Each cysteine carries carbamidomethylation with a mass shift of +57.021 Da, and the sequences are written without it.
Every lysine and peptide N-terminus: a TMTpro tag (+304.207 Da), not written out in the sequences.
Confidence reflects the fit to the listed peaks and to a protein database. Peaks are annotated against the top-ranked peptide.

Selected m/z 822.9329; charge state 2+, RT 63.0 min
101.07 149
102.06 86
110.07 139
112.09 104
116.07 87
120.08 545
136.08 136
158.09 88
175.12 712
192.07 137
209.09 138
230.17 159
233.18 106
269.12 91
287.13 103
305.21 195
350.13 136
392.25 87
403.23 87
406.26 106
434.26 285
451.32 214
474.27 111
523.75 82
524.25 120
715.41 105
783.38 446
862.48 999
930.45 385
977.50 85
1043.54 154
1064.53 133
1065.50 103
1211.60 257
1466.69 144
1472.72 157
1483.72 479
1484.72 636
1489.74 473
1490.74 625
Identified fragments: 175.12 y1; 403.23 y3; 474.27 y4; 715.41 y6; 862.48 y7; 977.50 y8; 1211.60 y10; 434.26 b1; 783.38 b4; 930.45 b5; 1043.54 b6; 158.09 y1-NH3; 287.13 y2-NH3; 406.26 a1; 350.13 int FSD; 101.07 imm(Q); 102.06 imm(E); 112.09 imm(R-NH3); 120.08 imm(F); 305.21 tag ion
Shortlist:
- EFSDFIQAVER (99%)
Calculated mass: 1643.8480 Da
Share of listed intensity explained: 55%
Source protein: Protein strawberry notch homolog 1 (SBNO1, A3KN83)
Residues: 502-512
Neutral mass: 1643.851 Da
Order taken from the database: F2-S3, V9-E10

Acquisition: The sample originates from Homo sapiens. Experimental condition: strain: HEK293; material: cells; fraction: 8. The protease here was trypsin. MS instrument: Q Exactive | fragmentation: HCD.